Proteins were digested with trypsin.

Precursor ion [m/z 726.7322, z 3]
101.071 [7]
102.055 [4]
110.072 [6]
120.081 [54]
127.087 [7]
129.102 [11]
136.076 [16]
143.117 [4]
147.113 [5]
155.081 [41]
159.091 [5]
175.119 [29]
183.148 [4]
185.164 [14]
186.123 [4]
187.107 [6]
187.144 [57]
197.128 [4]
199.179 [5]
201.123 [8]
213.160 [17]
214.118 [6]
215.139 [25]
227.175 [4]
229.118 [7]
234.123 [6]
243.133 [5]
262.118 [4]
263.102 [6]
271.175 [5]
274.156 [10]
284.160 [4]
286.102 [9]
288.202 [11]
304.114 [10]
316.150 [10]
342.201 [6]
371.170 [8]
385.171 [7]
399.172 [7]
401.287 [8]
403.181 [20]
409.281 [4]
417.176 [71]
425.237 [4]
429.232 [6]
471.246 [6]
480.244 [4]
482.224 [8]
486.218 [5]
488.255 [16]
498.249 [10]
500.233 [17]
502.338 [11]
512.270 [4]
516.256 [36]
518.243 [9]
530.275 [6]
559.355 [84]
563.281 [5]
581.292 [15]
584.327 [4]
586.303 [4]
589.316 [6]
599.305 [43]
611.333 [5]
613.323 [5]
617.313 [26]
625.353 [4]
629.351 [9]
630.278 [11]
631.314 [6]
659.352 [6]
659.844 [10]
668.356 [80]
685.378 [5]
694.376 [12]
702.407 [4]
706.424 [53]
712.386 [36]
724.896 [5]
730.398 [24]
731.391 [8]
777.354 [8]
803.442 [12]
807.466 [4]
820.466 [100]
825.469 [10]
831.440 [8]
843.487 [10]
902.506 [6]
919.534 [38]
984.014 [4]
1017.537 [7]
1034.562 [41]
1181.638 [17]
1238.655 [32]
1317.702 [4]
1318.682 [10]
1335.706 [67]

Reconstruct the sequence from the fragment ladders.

Converting the precursor at m/z 726.7322 (3+) to neutral mass gives 2177.175 Da.

y series read C-terminus first; origin at water plus a proton (19.018):
y1 175.119: +156.101 = R
y2 288.202: +113.083 = L/I
y3 401.287: +113.085 = L/I
y4 502.338: +101.051 = T
y5 559.355: +57.017 = G
y6 706.424: +147.069 = F
y7 820.466: +114.042 = N
y8 919.534: +99.068 = V
y9 1034.562: +115.028 = D
y10 1181.638: +147.076 = F
y11 1238.655: +57.017 = G
y12 1335.706: +97.051 = P
The gap from the last y ion to the whole peptide (MH+) is 842.48, which corresponds to unidentified residues

b ions in order from the N-terminus, measured from a proton (1.007):
b2 215.139: +214.132 = a gap (could be L/I + T, in either order)
b ion 518.243: +303.104 = unidentified residues
b ion 617.313: +99.070 = V
b ion 730.398: +113.085 = L/I
b ion 843.487: +113.089 = L/I

Partial sequence: [gap 214.132][gap 303.104]VLLPGFDVNFGTLLR. Mass does not tell L from I, so L stands for either.

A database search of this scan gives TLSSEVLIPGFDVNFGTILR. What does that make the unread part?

The gap of 214.132 is TL, calculated 214.132.
The gap of 303.104 is SSE, calculated 303.107.
Total: 2177.173 Da calculated, 2177.175 Da from the precursor.

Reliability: very strong, 99%
Peak annotations:
102.055: E immonium
120.081: F immonium
127.087: internal-PG-CO
155.081: internal-PG
175.119: y1
185.164: internal-VL-CO
186.123: internal-VN-CO
187.144: a2
197.128: b2-H2O
199.179: internal-LI-CO
201.123: internal-LS
213.160: internal-VL
214.118: internal-VN
215.139: b2
227.175: internal-LI
229.118: internal-EV
234.123: internal-NF-CO
262.118: internal-NF
263.102: internal-FD
271.175: y2-NH3
284.160: b3-H2O
286.102: internal-SSE-H2O
288.202: y2
304.114: internal-SSE
316.150: internal-SEV
342.201: internal-EVL
401.287: y3
403.181: internal-SSEV
417.176: internal-PGFD
429.232: internal-SEVL
500.233: b5-H2O
502.338: y4
518.243: b5
559.355: y5
589.316: a6
599.305: b6-H2O
617.313: b6
659.352: y12-H2O++
659.844: y12-NH3++
668.356: y12++
702.407: a7
706.424: y6
712.386: b7-H2O
724.896: y13++
730.398: b7
803.442: y7-NH3
820.466: y7
825.469: b8-H2O
843.487: b8
902.506: y8-NH3
919.534: y8
1017.537: y9-NH3
1034.562: y9
1181.638: y10
1238.655: y11
1317.702: y12-H2O
1318.682: y12-NH3
1335.706: y12